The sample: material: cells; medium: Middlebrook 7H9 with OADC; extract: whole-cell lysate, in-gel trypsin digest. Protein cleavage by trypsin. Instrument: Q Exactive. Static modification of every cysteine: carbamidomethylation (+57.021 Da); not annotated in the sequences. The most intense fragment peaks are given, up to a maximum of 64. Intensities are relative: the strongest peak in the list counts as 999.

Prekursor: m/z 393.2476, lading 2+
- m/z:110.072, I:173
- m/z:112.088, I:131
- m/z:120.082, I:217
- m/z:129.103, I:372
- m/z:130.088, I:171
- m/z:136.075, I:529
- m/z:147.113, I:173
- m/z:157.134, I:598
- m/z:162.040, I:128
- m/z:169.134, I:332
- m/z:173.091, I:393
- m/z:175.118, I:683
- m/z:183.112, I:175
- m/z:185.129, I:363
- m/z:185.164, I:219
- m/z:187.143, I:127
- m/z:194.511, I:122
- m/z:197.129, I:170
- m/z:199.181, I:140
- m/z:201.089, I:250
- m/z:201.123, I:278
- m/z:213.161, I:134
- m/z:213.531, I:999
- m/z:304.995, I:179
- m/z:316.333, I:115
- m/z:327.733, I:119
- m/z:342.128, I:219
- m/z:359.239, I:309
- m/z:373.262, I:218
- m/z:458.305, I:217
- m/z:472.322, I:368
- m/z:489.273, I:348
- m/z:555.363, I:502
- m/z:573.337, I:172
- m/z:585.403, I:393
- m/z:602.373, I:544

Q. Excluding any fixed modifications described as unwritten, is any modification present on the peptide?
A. No, none.

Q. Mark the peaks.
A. 175.118: y1, 373.262: y3, 472.322: y4, 585.403: y5, 201.089: b2, 173.091: a2, 112.088: imm R-NH3

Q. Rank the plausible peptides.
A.
  AEIVVVR, probable

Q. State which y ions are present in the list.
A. y1, y3, y4 and y5.

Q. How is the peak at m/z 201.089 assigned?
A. That peak, m/z 201.089, is b2: the first 2 residues (AE), charge 1+.

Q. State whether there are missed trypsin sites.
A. None were missed.